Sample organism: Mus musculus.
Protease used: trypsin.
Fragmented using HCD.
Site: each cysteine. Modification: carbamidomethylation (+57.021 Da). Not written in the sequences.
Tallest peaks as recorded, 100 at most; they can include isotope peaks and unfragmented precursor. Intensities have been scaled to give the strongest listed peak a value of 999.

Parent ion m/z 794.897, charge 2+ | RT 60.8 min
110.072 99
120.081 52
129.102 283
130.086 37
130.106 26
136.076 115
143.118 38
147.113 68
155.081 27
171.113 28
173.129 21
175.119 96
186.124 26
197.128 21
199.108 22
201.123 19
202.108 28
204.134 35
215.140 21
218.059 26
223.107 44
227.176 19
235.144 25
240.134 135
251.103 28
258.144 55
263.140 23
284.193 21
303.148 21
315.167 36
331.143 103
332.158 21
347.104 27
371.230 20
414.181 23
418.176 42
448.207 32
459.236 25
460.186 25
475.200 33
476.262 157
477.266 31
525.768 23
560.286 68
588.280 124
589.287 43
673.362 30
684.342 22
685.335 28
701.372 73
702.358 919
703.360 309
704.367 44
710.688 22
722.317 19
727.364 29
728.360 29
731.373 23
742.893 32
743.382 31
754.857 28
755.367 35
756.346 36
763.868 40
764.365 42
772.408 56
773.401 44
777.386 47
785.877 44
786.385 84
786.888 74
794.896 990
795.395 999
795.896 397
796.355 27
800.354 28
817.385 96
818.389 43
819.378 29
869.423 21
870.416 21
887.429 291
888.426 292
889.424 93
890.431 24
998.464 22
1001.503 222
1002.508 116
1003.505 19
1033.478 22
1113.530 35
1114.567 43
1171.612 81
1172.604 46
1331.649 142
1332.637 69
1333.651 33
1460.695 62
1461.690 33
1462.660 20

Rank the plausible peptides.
{"KECGILADPEGPFR": "99%"}

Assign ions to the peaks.
120.081 (immonium F); 143.118 (int(GI-CO)); 155.081 (int(GP)); 171.113 (int(GI)); 175.119 (y1+); 218.059 (int(CG)); 227.176 (int(IL)); 240.134 (b2-H2O+); 258.144 (b2+); 331.143 (int(CGI)); 347.104 (int(ECG)); 418.176 (b3+); 459.236 (y4-NH3+); 460.186 (int(ECGI)); 475.200 (b4+); 476.262 (y4+); 477.266 (y4+ iso1); 560.286 (a5+); 588.280 (b5+); 589.287 (b5+ iso1); 684.342 (b6-NH3+); 685.335 (y6-NH3+); 701.372 (b6+); 702.358 (y6+); 703.360 (y6+ iso1); 704.367 (y6+ iso2); 755.367 (b7-NH3+); 772.408 (b7+); 785.877 (precursor-H2O++); 786.385 (precursor-NH3++); 786.888 (precursor-NH3++ iso1); 794.896 (precursor++); 795.395 (precursor++ iso1); 795.896 (precursor++ iso2); 800.354 (y7-NH3+); 817.385 (y7+); 818.389 (y7+ iso1); 869.423 (b8-H2O+); 887.429 (b8+); 888.426 (y8+); 889.424 (y8+ iso1); 890.431 (y8+ iso2); 1001.503 (y9+); 1002.508 (y9+ iso1); 1003.505 (y9+ iso2); 1113.530 (b10+); 1171.612 (y11+); 1331.649 (y12+); 1460.695 (y13+); 1461.690 (y13+ iso1)

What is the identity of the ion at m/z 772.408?
The m/z 772.408 peak is b7+, meaning the first 7 residues (KECGILA), charge 1+.